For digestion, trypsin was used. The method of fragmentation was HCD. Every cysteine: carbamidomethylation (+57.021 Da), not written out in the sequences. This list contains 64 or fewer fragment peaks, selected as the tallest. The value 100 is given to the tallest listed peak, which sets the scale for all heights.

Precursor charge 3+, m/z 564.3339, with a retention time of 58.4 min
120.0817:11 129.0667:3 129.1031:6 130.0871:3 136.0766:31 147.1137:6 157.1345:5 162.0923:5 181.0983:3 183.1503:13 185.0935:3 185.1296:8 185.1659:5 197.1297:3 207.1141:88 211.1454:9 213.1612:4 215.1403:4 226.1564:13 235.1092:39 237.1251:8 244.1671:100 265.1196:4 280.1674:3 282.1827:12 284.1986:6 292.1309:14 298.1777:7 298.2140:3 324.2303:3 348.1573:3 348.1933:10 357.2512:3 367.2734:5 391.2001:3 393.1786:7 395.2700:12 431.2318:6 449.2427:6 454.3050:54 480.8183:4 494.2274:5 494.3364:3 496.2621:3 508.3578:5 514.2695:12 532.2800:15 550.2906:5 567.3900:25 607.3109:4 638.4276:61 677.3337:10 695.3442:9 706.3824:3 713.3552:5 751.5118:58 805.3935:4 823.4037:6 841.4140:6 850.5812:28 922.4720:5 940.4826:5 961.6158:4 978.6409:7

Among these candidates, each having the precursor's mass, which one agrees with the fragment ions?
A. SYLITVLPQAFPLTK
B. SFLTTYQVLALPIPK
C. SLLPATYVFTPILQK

B

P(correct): 99%
Identified fragments: 120.0817 immonium F; 129.1031 y1-H2O; 130.0871 y1-NH3; 136.0766 immonium Y; 147.1137 y1; 157.1345 internal LA-CO; 183.1503 internal LP-CO; 185.1296 internal LA; 185.1659 internal VL-CO; 197.1297 internal LT-H2O; 207.1141 a2; 211.1454 internal LP; 213.1612 internal VL; 215.1403 internal LT; 226.1564 y2-H2O; 235.1092 b2; 237.1251 internal TY-CO; 244.1671 y2; 265.1196 internal TY; 282.1827 internal ALP; 284.1986 y5²⁺; 292.1309 internal YQ; 298.2140 internal LAL; 324.2303 internal LPI; 348.1933 b3; 357.2512 y3; 391.2001 internal YQV; 393.1786 internal TYQ; 395.2700 internal LALP; 431.2318 b4-H2O; 449.2427 b4; 454.3050 y4; 494.2274 internal TTYQ; 532.2800 b5-H2O; 550.2906 b5; 567.3900 y5; 638.4276 y6; 695.3442 b6-H2O; 713.3552 b6; 751.5118 y7; 823.4037 b7-H2O; 841.4140 b7; 850.5812 y8; 922.4720 b8-H2O; 940.4826 b8; 961.6158 y9-NH3; 978.6409 y9